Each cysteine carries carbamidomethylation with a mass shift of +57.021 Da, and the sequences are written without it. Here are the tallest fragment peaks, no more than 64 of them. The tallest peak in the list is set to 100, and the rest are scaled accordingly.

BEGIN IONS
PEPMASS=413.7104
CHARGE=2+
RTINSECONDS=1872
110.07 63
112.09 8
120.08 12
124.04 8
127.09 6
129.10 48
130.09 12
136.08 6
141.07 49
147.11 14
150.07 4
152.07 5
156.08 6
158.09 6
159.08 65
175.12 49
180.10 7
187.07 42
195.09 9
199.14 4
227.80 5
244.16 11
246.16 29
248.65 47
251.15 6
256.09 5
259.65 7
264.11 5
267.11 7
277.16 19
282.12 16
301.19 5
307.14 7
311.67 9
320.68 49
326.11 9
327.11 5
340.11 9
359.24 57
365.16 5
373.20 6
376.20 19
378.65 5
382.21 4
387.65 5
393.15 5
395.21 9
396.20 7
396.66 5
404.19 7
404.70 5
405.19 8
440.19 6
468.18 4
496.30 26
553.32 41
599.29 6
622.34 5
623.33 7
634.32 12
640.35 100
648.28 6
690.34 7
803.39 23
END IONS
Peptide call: GESGHLAR
P(correct): 99%
Theoretical neutral mass: 825.4093 Da | Bonds covered: 6 of 7 | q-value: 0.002 | Termini: one end was not made by the enzyme | Residues whose order the peaks leave open: G1-E2
Peak annotations:
175.12 → y1
246.16 → y2
359.24 → y3
496.30 → y4
248.65 → y4++
553.32 → y5
277.16 → y5++
640.35 → y6
320.68 → y6++
187.07 → b2
468.18 → b5
158.09 → y1-NH3
622.34 → y6-H2O
311.67 → y6-H2O++
376.20 → y7-H2O++
256.09 → b3-H2O
159.08 → a2
440.19 → a5
404.70 → p-H2O++
195.09 → GH internal
251.15 → HL internal
264.11 → SGH-H2O internal
282.12 → SGH internal
110.07 → imm H
112.09 → imm R-NH3

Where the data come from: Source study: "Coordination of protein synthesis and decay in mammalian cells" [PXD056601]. This one is from Mus musculus. Peptides were generated by digestion with trypsin. Fragmentation was carried out by HCD, with Orbitrap Exploris 480 as the instrument.